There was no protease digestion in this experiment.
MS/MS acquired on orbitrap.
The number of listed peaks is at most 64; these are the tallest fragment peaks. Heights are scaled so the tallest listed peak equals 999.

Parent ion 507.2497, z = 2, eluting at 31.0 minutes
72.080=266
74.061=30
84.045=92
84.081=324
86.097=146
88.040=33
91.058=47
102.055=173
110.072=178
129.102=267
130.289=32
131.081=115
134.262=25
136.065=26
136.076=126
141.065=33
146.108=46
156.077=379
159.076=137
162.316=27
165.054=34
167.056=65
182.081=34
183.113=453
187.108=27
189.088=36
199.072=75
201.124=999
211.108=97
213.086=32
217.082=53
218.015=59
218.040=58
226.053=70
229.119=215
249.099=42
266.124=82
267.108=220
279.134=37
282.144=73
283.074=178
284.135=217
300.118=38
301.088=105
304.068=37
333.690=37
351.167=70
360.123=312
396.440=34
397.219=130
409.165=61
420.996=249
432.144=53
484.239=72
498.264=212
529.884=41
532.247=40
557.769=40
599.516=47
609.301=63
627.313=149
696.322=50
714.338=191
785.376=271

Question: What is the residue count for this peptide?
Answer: Peptide length = 9 residues.

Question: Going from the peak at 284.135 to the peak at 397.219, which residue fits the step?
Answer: They sit 113.084 apart, and that matches leucine or isoleucine (L/I) (residue mass 113.084).

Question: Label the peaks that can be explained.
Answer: 72.080 imm V, 74.061 imm T, 84.045 imm E-H2O, 86.097 imm L/I, 102.055 a1, 110.072 imm H, 131.081 AS-CO internal, 141.065 AS-H2O internal, 156.077 y1, 159.076 AS internal, 189.088 SE-CO internal, 199.072 SE-H2O internal, 201.124 a2, 211.108 b2-H2O, 217.082 SE internal, 229.119 b2, 266.124 y2-H2O, 267.108 y2-NH3, 282.144 b3-H2O, 284.135 y2, 397.219 y3, 498.264 y4, 609.301 y5-H2O, 627.313 y5, 696.322 y6-H2O, 714.338 y6, 785.376 y7

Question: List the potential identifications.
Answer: EVASETIQH - 0.99

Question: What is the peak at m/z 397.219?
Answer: m/z 397.219 = y3; the last 3 residues (IQH), charge 1+.

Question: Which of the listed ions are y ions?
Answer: y1, y2, y3, y4, y5, y6 and y7.

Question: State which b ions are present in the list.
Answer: b2.

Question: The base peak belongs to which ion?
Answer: Ion a2 is the peak at m/z 201.124: the first 2 residues (EV), charge 1+, minus CO.